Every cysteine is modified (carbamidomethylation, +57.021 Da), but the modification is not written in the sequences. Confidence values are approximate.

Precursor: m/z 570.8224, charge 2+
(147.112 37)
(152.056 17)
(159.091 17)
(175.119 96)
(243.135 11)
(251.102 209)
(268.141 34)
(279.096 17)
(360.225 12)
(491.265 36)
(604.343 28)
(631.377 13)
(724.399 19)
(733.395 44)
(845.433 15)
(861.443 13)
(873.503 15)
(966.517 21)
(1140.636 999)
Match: (pyro)-QRIETLIER (probable, 90%)
Elemental formula: C49H85N15O16
Calculated mass: 1139.6299 Da
Mass error: +0.3 ppm
Matched intensity: 72%
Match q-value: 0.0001
Protein: Cullin-3 (cul-3, Q17391)
Precursor neutral mass: 1139.630 Da
Identified fragments:
m/z 175.119: y1
m/z 631.377: y5
m/z 873.503: y7
m/z 268.141: b2
m/z 724.399: b6
m/z 966.517: b8
m/z 1140.636: precursor

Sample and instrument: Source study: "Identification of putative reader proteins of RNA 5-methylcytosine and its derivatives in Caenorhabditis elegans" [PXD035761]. Sample species: Caenorhabditis elegans. Whole-worm lysate pulldown with biotinylated modified RNA baits; TCEP reduction, iodoacetamide alkylation, Lys-C/trypsin digestion, C18 desalting; nano RP-LC (50 cm EASY-Spray C18, 4 h gradient) on Q Exactive, DDA top-15 HCD; MaxQuant, iBAQ. Sample conditions: material: whole worm lysate, RNA bait pulldown; time: gravid adult; medium: NGM plates with E. coli HB101. Digestion protease: trypsin. Instrument | Q Exactive. Processing: isotope clusters collapsed and converted to charge 1; other peaks left as measured.